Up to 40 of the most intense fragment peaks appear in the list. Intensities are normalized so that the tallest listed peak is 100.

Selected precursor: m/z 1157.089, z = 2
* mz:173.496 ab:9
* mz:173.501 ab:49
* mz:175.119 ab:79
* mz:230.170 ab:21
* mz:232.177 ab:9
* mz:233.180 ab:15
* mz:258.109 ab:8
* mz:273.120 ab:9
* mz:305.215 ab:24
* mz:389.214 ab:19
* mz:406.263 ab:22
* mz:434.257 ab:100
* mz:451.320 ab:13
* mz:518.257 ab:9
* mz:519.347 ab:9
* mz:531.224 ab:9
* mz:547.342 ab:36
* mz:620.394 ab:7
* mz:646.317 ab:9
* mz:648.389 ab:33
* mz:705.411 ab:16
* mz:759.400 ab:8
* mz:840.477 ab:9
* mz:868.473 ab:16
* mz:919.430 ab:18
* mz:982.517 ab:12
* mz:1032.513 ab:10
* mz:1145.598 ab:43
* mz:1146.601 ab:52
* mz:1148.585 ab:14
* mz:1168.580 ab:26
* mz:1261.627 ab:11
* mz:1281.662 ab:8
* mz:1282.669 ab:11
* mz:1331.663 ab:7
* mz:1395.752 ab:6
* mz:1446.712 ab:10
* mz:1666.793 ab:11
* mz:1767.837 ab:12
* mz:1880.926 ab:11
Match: [TMTpro]-ELTGYNADLIC[Carbamidomethyl]LQEVDR 99%
Cleavages seen: 14 of 16 | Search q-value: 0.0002 | From protein: 2',5'-phosphodiesterase 12 (Pde12, Q6AXQ5) | Location: 337-353 | Observed mass: 2312.163 Da | Residues the ladder does not order: A7-D8, V15-D16
Fragment matches:
* mz:173.496 ab:9 label:n/a
* mz:173.501 ab:49 label:n/a
* mz:175.119 ab:79 label:y1+
* mz:230.170 ab:21 label:n/a
* mz:232.177 ab:9 label:n/a
* mz:233.180 ab:15 label:n/a
* mz:258.109 ab:8 label:int QE
* mz:273.120 ab:9 label:y2-NH3+
* mz:305.215 ab:24 label:tag ion
* mz:389.214 ab:19 label:y3+
* mz:406.263 ab:22 label:a1+
* mz:434.257 ab:100 label:b1+
* mz:451.320 ab:13 label:n/a
* mz:518.257 ab:9 label:y4+
* mz:519.347 ab:9 label:a2+
* mz:531.224 ab:9 label:int C[Carbamidomethyl]LQE
* mz:547.342 ab:36 label:b2+
* mz:620.394 ab:7 label:a3+
* mz:646.317 ab:9 label:y5+
* mz:648.389 ab:33 label:b3+
* mz:705.411 ab:16 label:b4+
* mz:759.400 ab:8 label:y6+
* mz:840.477 ab:9 label:a5+
* mz:868.473 ab:16 label:b5+
* mz:919.430 ab:18 label:y7+
* mz:982.517 ab:12 label:b6+
* mz:1032.513 ab:10 label:y8+
* mz:1145.598 ab:43 label:y9+
* mz:1146.601 ab:52 label:y9+ M+1
* mz:1148.585 ab:14 label:precursor-NH3++
* mz:1168.580 ab:26 label:b8+
* mz:1261.627 ab:11 label:n/a
* mz:1281.662 ab:8 label:b9+
* mz:1282.669 ab:11 label:b9+ M+1
* mz:1331.663 ab:7 label:y11+
* mz:1395.752 ab:6 label:n/a
* mz:1446.712 ab:10 label:n/a
* mz:1666.793 ab:11 label:n/a
* mz:1767.837 ab:12 label:n/a
* mz:1880.926 ab:11 label:n/a

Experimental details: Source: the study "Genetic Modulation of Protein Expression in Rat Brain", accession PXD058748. The sample derives from Rattus norvegicus. Experimental condition: material: whole brain. Digestion protease: trypsin. Mass spectrometer Orbitrap Fusion, fragmentation HCD.